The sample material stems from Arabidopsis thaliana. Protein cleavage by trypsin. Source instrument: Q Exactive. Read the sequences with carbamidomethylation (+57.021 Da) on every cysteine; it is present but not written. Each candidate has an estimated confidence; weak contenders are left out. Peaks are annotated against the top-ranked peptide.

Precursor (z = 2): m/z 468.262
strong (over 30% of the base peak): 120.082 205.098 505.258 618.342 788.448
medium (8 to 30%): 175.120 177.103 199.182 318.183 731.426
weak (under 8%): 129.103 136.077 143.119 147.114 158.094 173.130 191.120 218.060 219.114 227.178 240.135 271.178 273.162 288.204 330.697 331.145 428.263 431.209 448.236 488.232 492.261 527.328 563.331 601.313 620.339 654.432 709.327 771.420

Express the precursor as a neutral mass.
Neutral mass: 934.509 Da; formula: (m/z − 1.00728) × 2.

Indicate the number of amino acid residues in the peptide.
A total of 8 residues.

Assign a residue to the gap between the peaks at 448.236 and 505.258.
Gap 57.022: glycine (G), residue mass 57.021.

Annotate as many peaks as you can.
- 175.120: y1
- 288.204: y2
- 448.236: y3
- 505.258: y4
- 618.342: y5
- 731.426: y6
- 788.448: y7
- 205.098: b2
- 318.183: b3
- 158.094: y1-NH3
- 271.178: y2-NH3
- 431.209: y3-NH3
- 488.232: y4-NH3
- 601.313: y5-NH3
- 771.420: y7-NH3
- 177.103: a2
- 199.182: internal-LL-CO
- 218.060: internal-GC
- 227.178: internal-LL
- 331.145: internal-LGC
- 120.082: F immonium

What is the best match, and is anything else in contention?
FGLLGCIR
Reliability: 99%

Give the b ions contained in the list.
b2 and b3.

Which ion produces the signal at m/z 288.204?
The ion y2 accounts for m/z 288.204: the last 2 residues (IR), charge 1+.